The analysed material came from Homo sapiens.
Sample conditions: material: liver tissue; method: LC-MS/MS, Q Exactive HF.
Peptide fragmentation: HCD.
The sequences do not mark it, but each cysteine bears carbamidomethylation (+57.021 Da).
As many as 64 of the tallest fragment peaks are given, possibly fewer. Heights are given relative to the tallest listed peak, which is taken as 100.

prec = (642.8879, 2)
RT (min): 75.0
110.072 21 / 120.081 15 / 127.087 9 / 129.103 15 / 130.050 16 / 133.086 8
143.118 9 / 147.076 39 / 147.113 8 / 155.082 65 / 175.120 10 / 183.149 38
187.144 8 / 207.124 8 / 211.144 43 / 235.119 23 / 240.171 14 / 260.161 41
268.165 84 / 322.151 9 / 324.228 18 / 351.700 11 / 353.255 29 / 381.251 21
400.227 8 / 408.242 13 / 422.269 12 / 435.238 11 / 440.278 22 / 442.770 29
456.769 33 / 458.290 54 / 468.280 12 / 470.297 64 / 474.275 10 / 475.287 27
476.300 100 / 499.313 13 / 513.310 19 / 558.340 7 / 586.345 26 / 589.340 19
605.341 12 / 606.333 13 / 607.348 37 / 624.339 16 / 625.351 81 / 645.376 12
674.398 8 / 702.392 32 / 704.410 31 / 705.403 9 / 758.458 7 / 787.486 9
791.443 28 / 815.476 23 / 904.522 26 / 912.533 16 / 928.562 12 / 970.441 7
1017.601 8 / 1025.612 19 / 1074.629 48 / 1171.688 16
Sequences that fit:
1. IPGLLSPHPLLQ (prob. 0.99)
Calculated mass: 1283.7602 Da
Precursor error: +0.8 ppm
Intensity explained: 59%
Protein match: Fatty acid synthase (FASN, P49327)
Taxon: Homo sapiens
Measured neutral mass: 1283.761 Da
Annotated peaks: 110.07 imm(H), 127.09 int PG-CO, 130.05 y1-NH3, 147.08 y1, 155.08 int PG, 183.15 a2, 207.12 int PH-CO, 211.14 b2, 235.12 int PH, 240.17 a3, 260.16 y2, 268.17 b3, 322.15 int SPH, 324.23 int PLL, 353.26 a4, 381.25 b4, 408.24 b8^2, 435.24 int LSPH, 456.77 b9^2, 468.28 int PGLLS, 470.30 y4, 513.31 b10^2, 558.34 int PHPLL, 586.35 y11^2, 704.41 y6, 787.49 a8, 791.44 y7, 815.48 b8, 904.52 y8, 912.53 b9, 1017.60 y9, 1025.61 b10, 1074.63 y10, 1171.69 y11